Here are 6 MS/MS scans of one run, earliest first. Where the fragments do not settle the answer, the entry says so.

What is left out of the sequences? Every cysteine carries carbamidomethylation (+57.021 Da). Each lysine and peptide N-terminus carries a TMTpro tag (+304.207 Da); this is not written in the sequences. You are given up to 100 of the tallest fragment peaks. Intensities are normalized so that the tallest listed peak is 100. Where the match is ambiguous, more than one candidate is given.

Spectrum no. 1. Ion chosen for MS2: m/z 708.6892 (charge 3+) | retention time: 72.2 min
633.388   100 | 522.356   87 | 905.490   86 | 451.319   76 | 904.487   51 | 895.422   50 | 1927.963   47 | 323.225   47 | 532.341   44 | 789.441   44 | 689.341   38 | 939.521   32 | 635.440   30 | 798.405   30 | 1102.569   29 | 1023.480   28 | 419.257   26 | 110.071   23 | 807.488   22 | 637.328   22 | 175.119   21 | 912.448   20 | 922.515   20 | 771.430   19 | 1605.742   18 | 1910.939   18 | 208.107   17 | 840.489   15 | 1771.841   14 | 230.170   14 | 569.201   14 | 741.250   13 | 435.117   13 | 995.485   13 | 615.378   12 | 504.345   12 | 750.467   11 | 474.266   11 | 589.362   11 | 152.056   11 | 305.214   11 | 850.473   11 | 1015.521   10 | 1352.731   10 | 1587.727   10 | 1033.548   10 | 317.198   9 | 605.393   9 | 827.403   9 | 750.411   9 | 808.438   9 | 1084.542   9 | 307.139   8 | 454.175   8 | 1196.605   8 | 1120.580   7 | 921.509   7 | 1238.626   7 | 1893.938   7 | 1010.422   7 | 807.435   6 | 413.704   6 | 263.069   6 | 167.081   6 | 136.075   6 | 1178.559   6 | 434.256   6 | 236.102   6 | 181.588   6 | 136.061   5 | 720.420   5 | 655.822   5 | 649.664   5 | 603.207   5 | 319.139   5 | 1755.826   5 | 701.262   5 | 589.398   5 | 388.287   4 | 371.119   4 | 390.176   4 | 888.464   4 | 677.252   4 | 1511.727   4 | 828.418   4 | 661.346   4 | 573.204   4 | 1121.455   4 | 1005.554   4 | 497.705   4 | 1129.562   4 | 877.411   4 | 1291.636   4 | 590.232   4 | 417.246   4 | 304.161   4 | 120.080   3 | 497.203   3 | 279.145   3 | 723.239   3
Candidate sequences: {"NLTSS[Phospho]PAM[Oxidation]N[Deamidated]GDLAK": "90%"}
PTMs: phosphorylation on S5, oxidation on M8 and deamidation on N9 | Chemical formula: C74[13C]14H149N18[15N]4O33PS | Bonds covered: 10 of 13
Fragment ions: 305.214 (whole tag) | 419.257 (b1) | 435.117 (internal-M[Oxidation]N[Deamidated]GD) | 451.319 (y1) | 504.345 (a2) | 522.356 (y2) | 532.341 (b2) | 603.207 (internal-PAM[Oxidation]N[Deamidated]GD) | 605.393 (a3) | 615.378 (b3-H2O) | 633.388 (b3) | 635.440 (y3) | 720.420 (b4) | 750.467 (y4) | 789.441 (b5-H3PO4) | 807.488 (y5) | 905.490 (y6-NH3) | 922.515 (y6) | 1005.554 (y7-CH4SO)

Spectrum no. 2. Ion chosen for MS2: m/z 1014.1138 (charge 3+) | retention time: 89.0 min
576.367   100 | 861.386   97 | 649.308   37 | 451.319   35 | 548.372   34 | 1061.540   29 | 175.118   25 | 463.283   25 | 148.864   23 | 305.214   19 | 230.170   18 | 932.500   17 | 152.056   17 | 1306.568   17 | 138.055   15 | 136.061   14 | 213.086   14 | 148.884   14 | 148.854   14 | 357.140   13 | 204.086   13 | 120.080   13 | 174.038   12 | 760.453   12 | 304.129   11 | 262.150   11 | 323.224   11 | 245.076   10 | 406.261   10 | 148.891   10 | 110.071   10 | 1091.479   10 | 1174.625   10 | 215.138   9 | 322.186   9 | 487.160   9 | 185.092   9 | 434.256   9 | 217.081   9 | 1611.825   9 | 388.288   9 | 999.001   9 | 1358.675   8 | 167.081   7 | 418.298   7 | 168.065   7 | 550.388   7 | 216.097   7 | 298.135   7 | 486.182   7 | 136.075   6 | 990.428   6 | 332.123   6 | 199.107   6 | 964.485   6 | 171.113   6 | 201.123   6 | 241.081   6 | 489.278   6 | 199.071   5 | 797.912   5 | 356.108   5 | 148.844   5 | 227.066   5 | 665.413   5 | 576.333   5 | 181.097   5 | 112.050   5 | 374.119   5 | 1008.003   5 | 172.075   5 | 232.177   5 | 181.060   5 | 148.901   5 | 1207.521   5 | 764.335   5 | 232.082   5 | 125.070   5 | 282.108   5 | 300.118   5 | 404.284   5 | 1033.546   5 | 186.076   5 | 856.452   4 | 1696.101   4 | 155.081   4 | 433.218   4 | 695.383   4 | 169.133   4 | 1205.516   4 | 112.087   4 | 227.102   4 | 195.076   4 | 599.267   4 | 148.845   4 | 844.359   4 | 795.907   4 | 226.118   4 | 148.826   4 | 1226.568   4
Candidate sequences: {"TGLPSGDELDS[Phospho]FETNTEPDCNISR picked at isotope +2": "98%"}
PTMs: phosphorylation on S11 | Chemical formula: C116[13C]7H194N31[15N]2O52PS | Bonds covered: 17 of 23
Fragment ions: 112.087 (immonium R-NH3) | 120.080 (immonium F) | 167.081 (internal-PS-H2O) | 171.113 (internal-GL) | 175.118 (y1) | 185.092 (internal-PS) | 199.107 (internal-EP-CO) | 201.123 (internal-IS) | 213.086 (internal-PD) | 216.097 (internal-TN) | 217.081 (internal-DE-CO) | 227.066 (internal-DE-H2O) | 227.102 (internal-EP) | 245.076 (internal-DE) | 262.150 (y2) | 305.214 (whole tag) | 357.140 (internal-PSGD) | 406.261 (b1) | 463.283 (b2) | 486.182 (internal-PSGDE) | 487.160 (internal-PDCN) | 489.278 (y4) | 548.372 (a3) | 576.367 (b3) | 599.267 (internal-PSGDEL) | 649.308 (y5) | 760.453 (b5) | 764.335 (y6) | 844.359 (y7-NH3) | 861.386 (y7) | 932.500 (b7) | 990.428 (y8) | 1033.546 (a8) | 1061.540 (b8) | 1091.479 (y9) | 1174.625 (b9) | 1205.516 (y10) | 1306.568 (y11) | 1358.675 (b11-H3PO4)

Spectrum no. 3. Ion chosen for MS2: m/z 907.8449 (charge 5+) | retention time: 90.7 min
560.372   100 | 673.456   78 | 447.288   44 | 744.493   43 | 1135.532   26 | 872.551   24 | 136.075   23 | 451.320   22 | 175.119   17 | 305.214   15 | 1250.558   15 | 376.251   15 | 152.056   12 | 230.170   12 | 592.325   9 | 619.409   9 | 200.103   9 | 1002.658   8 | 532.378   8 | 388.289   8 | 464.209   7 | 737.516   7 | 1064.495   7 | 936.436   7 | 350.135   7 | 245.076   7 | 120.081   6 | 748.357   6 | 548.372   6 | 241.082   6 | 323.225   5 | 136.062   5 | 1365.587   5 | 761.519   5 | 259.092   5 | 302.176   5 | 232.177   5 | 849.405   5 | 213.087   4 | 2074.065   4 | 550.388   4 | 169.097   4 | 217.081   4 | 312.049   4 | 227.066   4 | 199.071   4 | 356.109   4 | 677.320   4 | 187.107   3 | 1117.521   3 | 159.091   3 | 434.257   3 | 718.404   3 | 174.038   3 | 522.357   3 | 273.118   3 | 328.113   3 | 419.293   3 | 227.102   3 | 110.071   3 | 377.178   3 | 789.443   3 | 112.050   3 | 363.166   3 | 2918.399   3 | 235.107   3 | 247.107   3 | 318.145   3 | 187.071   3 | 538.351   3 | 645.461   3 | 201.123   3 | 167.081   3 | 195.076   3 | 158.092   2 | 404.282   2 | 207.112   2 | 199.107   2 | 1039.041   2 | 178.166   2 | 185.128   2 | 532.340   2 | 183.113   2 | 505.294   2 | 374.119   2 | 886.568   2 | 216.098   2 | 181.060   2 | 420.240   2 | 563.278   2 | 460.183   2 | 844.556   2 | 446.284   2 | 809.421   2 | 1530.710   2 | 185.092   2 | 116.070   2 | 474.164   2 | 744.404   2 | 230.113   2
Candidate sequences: {"AALLAQY[Phospho]ADVTDEEDEADKKDDAGASTANVSSDR picked at isotope +1": "55%", "AALLAQYADVT[Phospho]DEEDEADKKDDAGASTANVSSDR picked at isotope +1": "40%"}
Localization is not certain.
Fragment ions under the best match: 136.075 (immonium Y) | 158.092 (y1-NH3) | 169.097 (internal-VS-H2O) | 175.119 (y1) | 183.113 (internal-VT-H2O) | 185.128 (internal-AL) | 187.071 (internal-AD) | 187.107 (internal-VS) | 199.071 (internal-TD-H2O) | 200.103 (internal-AQ) | 201.123 (internal-VT) | 216.098 (internal-GAS) | 217.081 (internal-TD) | 227.066 (internal-DE-H2O) | 241.082 (internal-EE-H2O) | 245.076 (internal-DE) | 259.092 (internal-EE) | 273.118 (y2-NH3) | 305.214 (whole tag) | 356.109 (internal-DEE-H2O) | 374.119 (internal-DEE) | 376.251 (b1) | 377.178 (y3) | 419.293 (a2) | 447.288 (b2) | 464.209 (y4) | 532.378 (a3) | 560.372 (b3) | 563.278 (y5) | 645.461 (a4) | 673.456 (b4) | 677.320 (y6) | 744.493 (b5) | 748.357 (y7) | 844.556 (a6) | 849.405 (y8) | 872.551 (b6) | 936.436 (y9) | 1064.495 (y11) | 1117.521 (y12-H2O) | 1135.532 (y12) | 1250.558 (y13) | 1365.587 (y14) | 2918.399 (y22)

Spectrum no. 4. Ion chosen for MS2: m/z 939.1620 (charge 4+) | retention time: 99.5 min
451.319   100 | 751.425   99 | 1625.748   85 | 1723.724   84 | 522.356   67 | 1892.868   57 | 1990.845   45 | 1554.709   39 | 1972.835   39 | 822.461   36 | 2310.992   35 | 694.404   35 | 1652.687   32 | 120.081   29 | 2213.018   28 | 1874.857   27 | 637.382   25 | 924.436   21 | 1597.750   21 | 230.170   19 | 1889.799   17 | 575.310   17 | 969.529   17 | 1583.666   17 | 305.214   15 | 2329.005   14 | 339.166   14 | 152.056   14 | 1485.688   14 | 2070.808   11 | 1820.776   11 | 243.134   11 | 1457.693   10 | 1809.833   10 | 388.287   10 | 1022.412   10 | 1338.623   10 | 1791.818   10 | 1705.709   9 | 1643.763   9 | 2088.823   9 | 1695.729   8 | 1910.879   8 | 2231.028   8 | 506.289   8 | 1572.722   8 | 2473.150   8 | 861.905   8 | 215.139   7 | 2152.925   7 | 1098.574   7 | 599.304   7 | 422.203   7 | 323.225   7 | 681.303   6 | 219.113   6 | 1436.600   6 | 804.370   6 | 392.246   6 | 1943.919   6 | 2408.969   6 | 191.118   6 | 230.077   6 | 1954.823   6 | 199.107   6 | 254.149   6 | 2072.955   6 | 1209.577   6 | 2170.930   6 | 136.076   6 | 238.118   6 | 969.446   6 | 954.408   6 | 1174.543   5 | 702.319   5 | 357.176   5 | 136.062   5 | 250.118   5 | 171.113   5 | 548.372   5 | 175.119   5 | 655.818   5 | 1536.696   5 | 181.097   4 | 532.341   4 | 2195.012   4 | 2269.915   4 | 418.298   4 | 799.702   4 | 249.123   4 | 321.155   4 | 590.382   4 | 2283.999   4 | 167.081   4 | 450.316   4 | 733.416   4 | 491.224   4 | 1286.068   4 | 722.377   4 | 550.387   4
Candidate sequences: {"SNS[Phospho]FSDEREFSAPS[Phospho]T[Phospho]PTGTLEFAGGDAK": "40%", "SNS[Phospho]FSDEREFS[Phospho]APST[Phospho]PTGTLEFAGGDAK": "30%", "SNSFS[Phospho]DEREFSAPS[Phospho]T[Phospho]PTGTLEFAGGDAK": "5%", "SNSFS[Phospho]DEREFS[Phospho]APST[Phospho]PTGTLEFAGGDAK": "5%"}
Localization is not certain.
Fragment ions under the best match: 120.081 (immonium F) | 171.113 (internal-PT-CO) | 181.097 (internal-PT-H2O) | 191.118 (internal-FA-CO) | 199.107 (internal-PT) | 215.139 (internal-TL) | 219.113 (internal-FA) | 230.077 (internal-GGD) | 243.134 (internal-LE) | 305.214 (whole tag) | 357.176 (internal-PTGT) | 392.246 (b1) | 451.319 (y1) | 506.289 (b2) | 522.356 (y2) | 575.310 (b3-H3PO4) | 599.304 (internal-PTGTLE) | 637.382 (y3) | 694.404 (y4) | 722.377 (b4-H3PO4) | 733.416 (y5-H2O) | 751.425 (y5) | 822.461 (y6) | 924.436 (b6-H3PO4) | 954.408 (b14-H3PO4(2+)) | 969.529 (y7) | 1022.412 (b6) | 1098.574 (y8) | 1209.577 (b8-H3PO4) | 1338.623 (b9-H3PO4) | 1436.600 (b9) | 1485.688 (b10-H3PO4) | 1572.722 (b11-H3PO4) | 1583.666 (b10) | 1643.763 (b12-H3PO4) | 1652.687 (b11-H2O) | 1723.724 (b12-H2O) | 1820.776 (b13-H2O) | 2088.823 (b15-H3PO4)

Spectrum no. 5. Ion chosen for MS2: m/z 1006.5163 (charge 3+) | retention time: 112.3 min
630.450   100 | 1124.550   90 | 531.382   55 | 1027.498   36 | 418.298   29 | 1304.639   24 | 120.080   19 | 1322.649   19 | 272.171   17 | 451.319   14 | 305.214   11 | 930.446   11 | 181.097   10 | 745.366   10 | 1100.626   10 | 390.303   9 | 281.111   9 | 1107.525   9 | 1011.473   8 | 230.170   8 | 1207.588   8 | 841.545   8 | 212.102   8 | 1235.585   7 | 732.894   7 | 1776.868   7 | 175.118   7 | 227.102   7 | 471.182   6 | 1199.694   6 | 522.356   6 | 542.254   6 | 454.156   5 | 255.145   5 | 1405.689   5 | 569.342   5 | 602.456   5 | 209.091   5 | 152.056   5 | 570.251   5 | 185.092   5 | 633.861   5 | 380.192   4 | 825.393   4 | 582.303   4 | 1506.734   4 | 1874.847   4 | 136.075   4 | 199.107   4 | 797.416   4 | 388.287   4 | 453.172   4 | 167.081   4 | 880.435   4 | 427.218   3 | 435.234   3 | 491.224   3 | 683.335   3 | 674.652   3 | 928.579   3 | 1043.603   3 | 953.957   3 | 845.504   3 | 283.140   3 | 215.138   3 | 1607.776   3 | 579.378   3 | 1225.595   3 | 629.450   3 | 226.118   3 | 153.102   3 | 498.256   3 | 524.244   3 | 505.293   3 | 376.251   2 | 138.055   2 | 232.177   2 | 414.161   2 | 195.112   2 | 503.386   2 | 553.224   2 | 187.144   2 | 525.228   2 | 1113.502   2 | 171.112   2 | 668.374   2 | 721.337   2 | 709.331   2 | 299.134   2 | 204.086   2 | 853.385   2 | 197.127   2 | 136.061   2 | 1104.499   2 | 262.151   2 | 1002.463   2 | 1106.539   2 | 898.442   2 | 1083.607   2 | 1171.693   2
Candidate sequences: {"LIVPNSN[Deamidated]GVIT[Phospho]TTPTPPGQYFYPR": "90%"}
PTMs: deamidation on N7 and phosphorylation on T11 | Chemical formula: C130[13C]7H211N30[15N]2O42P | Bonds covered: 19 of 23
Fragment ions: 120.080 (immonium F) | 136.075 (immonium Y) | 171.112 (internal-TP-CO) | 175.118 (y1) | 181.097 (internal-TP-H2O) | 195.112 (internal-PP) | 197.127 (internal-VP) | 199.107 (internal-TP) | 212.102 (internal-PN) | 255.145 (y2-NH3) | 272.171 (y2) | 283.140 (y4-NH3(2+)) | 299.134 (internal-PNS) | 305.214 (whole tag) | 380.192 (internal-PPGQ) | 390.303 (a1) | 414.161 (internal-PNSN[Deamidated]) | 418.298 (b1) | 435.234 (y3) | 471.182 (internal-PNSN[Deamidated]G) | 503.386 (a2) | 531.382 (b2) | 570.251 (internal-PNSN[Deamidated]GV) | 582.303 (y4) | 602.456 (a3) | 630.450 (b3) | 745.366 (y5) | 841.545 (b5) | 853.385 (y14(2+)) | 928.579 (b6) | 930.446 (y7) | 1027.498 (y8) | 1043.603 (b7) | 1083.607 (b8-NH3) | 1100.626 (b8) | 1107.525 (y9-NH3) | 1124.550 (y9) | 1171.693 (a9) | 1199.694 (b9) | 1207.588 (y10-H2O) | 1225.595 (y10) | 1304.639 (y11-H2O) | 1322.649 (y11) | 1405.689 (y12-H2O) | 1506.734 (y13-H2O) | 1607.776 (y14-H3PO4)

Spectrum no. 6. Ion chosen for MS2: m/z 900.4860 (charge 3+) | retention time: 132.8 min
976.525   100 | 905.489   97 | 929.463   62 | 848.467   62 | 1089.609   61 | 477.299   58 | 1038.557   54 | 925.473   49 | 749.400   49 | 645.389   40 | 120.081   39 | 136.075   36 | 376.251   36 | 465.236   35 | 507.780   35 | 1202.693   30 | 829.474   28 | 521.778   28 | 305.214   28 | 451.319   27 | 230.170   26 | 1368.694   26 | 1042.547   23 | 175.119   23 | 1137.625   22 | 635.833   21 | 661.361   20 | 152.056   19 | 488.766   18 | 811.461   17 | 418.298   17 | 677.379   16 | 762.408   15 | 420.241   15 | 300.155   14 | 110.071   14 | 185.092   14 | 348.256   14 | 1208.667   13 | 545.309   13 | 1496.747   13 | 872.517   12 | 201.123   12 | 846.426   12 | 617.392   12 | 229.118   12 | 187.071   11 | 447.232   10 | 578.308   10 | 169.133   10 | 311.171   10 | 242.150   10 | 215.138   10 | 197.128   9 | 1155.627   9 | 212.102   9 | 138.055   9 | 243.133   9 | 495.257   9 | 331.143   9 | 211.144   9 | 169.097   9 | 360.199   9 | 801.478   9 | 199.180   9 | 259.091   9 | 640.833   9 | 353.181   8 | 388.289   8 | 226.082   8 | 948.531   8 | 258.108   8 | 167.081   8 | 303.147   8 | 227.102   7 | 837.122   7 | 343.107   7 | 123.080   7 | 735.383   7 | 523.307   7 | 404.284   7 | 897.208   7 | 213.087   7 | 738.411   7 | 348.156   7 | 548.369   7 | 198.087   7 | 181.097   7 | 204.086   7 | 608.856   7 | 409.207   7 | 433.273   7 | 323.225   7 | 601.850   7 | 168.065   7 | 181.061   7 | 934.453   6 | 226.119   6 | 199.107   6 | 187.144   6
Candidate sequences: {"LSEDVGALIQCAVLYTTISGQR picked at isotope +1": "99%"}
PTMs: only the fixed ones | Chemical formula: C111[13C]7H197N29[15N]2O38S | Bonds covered: 17 of 21
Fragment ions: 136.075 (immonium Y) | 175.119 (y1) | 242.150 (internal-GAL) | 305.214 (whole tag) | 331.143 (internal-CAV) | 360.199 (y3) | 418.298 (b1) | 447.232 (y4) | 661.361 (y6) | 749.400 (b4) | 762.408 (y7) | 848.467 (b5) | 905.489 (b6) | 925.473 (y8) | 948.531 (a7) | 976.525 (b7) | 1038.557 (y9) | 1089.609 (b8) | 1137.625 (y10) | 1202.693 (b9) | 1208.667 (y11) | 1368.694 (y12) | 1496.747 (y13)

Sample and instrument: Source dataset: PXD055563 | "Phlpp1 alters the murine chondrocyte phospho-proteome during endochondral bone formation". Derived from Mus musculus. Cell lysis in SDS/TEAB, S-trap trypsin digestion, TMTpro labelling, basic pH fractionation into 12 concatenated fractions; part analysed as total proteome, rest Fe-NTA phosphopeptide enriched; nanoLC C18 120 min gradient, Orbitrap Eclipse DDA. Sample details: material: chondrocytes; extract: phosphopeptide enriched (Fe-NTA); fraction: 07. The enzyme used for digestion was trypsin.